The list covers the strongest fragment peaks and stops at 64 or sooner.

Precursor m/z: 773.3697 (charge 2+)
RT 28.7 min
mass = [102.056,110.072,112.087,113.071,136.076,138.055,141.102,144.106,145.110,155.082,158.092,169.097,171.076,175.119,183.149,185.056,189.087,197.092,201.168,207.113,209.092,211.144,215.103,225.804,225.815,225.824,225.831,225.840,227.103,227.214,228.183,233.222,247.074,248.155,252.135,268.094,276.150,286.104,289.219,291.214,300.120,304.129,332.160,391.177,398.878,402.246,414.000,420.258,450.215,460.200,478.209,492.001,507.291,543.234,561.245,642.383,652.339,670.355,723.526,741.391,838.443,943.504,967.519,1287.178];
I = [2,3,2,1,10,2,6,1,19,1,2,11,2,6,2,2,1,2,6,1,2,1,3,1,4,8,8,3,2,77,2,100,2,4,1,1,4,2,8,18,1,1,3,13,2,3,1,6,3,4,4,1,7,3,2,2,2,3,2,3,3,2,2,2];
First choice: [+144.1021]-MDSTEPAYSEK[+144.1021] (99%)
PTMs: an iTRAQ 4-plex tag on the N-terminus and an iTRAQ 4-plex tag on K11
Mass error: -1.5 ppm
Matched intensity: 27%
Bond coverage: 9 of 10
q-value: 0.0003
Species: Mus musculus
Precursor neutral mass: 1544.725 Da
Peak identities: y1+ 291.21, y2+ 420.26, y3+ 507.29, y4+ 670.36, y5+ 741.39, y6+ 838.44, b1+ 276.15, b2+ 391.18, b3+ 478.21, y2-H2O+ 402.25, y4-H2O+ 652.34, b3-H2O+ 460.20, b4-H2O+ 561.25, a1+ 248.16, a3+ 450.22, internal PAY 332.16, E immonium 102.06, Y immonium 136.08, cleaved tag 145.11

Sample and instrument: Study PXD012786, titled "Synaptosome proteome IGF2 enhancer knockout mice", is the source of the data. The biological material was derived from Mus musculus. Peptides were produced with trypsin as the protease. The measurements were made on Q Exactive.